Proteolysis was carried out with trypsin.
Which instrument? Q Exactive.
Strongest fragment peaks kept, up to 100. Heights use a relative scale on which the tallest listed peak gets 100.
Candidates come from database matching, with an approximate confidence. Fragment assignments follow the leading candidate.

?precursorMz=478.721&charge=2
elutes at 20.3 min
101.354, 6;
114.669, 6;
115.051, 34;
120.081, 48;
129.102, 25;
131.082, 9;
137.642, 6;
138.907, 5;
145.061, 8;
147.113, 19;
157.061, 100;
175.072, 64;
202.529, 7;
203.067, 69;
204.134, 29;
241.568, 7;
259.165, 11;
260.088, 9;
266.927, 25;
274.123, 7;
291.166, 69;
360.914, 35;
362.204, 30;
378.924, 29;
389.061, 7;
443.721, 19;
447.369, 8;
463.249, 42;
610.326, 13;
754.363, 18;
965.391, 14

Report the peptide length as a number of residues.
It has 10 residues.

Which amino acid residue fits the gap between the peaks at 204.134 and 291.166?
The gap comes to 87.032. The residue that fits is serine (S), residue mass 87.032.

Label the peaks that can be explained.
147.113 y1 +K
204.134 y2 +G
291.166 y3 +S
362.204 y4 +A
463.249 y5 +T
610.326 y6 +F
203.067 b2 +SD
260.088 b3 +G
129.102 y1-18
175.072 a2
145.061 internal-GS
120.081 imm(F)

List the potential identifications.
SDGSFTASGK (0.99)

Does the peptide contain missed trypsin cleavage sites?
No, none.

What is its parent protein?
Lipoprotein (HMPREF9195_01157, A0AA87NMF4, Treponema medium), residues 88 to 97 (other genes whose proteins hold it: 1).

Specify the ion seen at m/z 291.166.
m/z 291.166 corresponds to y3, i.e. the last 3 residues (SGK), charge 1+.